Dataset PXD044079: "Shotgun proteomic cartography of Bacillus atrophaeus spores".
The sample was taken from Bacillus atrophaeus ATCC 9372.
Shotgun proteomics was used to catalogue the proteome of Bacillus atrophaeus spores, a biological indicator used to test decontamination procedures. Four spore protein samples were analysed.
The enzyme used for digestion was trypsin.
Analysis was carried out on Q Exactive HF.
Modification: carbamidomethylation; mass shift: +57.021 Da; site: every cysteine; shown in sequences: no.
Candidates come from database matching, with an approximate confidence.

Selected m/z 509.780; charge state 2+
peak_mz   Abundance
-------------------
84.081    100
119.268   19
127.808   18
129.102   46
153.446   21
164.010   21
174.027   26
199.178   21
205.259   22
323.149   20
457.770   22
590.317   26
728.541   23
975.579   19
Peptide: KSNVLSGGEK
Estimated probability: 0.60
Alternatives: something else 0.40
Peak assignments: immonium K-NH3 at 84.08; y1-H2O at 129.10; y6 at 590.32